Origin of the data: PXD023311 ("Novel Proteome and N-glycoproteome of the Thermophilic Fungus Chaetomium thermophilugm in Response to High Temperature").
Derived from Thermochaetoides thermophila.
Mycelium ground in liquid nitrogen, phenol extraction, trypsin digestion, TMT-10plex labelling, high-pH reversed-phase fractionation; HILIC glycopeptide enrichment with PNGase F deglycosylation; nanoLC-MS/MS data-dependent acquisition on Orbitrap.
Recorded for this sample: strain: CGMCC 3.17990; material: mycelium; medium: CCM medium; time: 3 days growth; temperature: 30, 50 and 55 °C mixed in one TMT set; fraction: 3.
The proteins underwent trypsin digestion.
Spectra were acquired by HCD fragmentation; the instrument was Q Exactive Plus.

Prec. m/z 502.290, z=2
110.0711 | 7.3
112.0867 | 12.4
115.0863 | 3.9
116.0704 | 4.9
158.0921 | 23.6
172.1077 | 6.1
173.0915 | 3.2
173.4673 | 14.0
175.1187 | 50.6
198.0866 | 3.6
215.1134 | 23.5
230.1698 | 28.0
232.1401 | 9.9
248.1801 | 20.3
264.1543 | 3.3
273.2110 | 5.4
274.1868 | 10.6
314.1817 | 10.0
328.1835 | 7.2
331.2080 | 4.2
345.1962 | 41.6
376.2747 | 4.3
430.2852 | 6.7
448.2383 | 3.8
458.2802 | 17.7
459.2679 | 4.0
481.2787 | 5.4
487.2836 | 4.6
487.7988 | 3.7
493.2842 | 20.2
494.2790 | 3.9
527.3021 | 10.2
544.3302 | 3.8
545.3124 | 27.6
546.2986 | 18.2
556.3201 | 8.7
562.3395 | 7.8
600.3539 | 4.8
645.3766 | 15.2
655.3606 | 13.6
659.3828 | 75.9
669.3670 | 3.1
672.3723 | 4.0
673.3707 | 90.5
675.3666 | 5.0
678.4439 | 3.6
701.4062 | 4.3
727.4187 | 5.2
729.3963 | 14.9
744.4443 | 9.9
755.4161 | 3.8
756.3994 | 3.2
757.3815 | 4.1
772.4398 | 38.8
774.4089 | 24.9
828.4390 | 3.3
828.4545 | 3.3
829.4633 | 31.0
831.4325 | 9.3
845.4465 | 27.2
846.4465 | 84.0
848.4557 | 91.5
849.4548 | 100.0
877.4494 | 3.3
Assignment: (+229.16)-DLSQVGR (confidence 99%)
Calculated monoisotopic mass: 1002.5661 Da | Matched intensity: 52% | Protein: FCP1 homology domain-containing protein (CTHT_0056880, G0SCE0) | Position in protein: 427-433 | Species: Chaetomium thermophilum | Stretches of unproven order: none
Annotated peaks:
175.1187 → y1
232.1401 → y2
331.2080 → y3
459.2679 → y4
546.2986 → y5
659.3828 → y6
345.1962 → b1
458.2802 → b2
545.3124 → b3
673.3707 → b4
772.4398 → b5
829.4633 → b6
158.0921 → y1-NH3
215.1134 → y2-NH3
314.1817 → y3-NH3
527.3021 → b3-H2O
655.3606 → b4-H2O
755.4161 → b5-NH3
430.2852 → a2
645.3766 → a4
744.4443 → a5
493.2842 → p-H2O^2
112.0867 → R-NH3 immonium
230.1698 → tag ion